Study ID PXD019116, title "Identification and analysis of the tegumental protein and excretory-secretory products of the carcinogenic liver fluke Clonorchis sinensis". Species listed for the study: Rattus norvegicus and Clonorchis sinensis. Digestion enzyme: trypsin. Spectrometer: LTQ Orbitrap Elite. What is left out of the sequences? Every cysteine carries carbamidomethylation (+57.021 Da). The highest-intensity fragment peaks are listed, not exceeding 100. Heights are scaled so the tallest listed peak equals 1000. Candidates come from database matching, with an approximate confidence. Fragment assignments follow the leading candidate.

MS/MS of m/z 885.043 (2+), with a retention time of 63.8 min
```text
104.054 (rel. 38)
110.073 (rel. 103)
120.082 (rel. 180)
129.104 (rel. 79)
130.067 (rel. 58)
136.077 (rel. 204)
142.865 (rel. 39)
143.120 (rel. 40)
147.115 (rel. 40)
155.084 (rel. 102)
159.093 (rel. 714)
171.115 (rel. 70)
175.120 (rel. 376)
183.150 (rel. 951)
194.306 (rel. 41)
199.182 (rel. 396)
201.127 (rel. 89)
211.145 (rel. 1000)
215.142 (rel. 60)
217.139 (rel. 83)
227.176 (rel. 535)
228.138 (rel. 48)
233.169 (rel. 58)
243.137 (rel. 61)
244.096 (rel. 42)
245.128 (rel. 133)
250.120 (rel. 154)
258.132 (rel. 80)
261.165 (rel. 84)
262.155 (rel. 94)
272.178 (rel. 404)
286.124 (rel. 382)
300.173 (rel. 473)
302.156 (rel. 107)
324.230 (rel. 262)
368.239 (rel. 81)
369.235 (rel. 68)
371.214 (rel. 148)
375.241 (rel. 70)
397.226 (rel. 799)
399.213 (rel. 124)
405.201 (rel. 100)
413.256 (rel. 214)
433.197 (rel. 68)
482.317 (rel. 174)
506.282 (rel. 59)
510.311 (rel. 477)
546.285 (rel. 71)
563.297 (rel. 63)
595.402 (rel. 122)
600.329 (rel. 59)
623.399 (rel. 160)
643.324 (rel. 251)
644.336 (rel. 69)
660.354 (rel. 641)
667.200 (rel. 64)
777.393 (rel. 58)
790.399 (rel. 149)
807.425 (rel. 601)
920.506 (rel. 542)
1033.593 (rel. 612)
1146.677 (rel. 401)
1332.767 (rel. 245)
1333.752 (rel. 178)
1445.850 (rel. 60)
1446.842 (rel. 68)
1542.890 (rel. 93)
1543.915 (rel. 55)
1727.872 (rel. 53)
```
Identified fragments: 175.120: y1, 262.155: y2, 375.241: y3, 506.282: y4, 563.297: y5, 660.354: y6, 807.425: y7, 920.506: y8, 1033.593: y9, 1146.677: y10, 1332.767: y11, 1445.850: y12, 1542.890: y13, 227.176: b2, 324.230: b3, 623.399: b5, 245.128: y2-NH3, 546.285: y5-NH3, 643.324: y6-NH3, 790.399: y7-NH3, 199.182: a2, 595.402: a5, 155.084: int. PG, 183.150: int. LP-CO, 201.127: int. IS, 211.145: int. LP, 272.178: int. LW-CO, 286.124: int. PGM, 300.173: int. LW, 302.156: int. GMI, 397.226: int. PLW, 413.256: int. LWL, 433.197: int. FPGM, 510.311: int. LPLW, 104.054: Imm-M, 120.082: Imm-F, 159.093: Imm-W, 1446.842: y12 M+1
Best candidate: LLPLWLLIFPGMISR
Match probability: 0.99
Mods: none
Formula: C88H141N19O17S
Calculated monoisotopic mass: 1768.0474 Da
Backbone bonds with an ion: 13 of 14
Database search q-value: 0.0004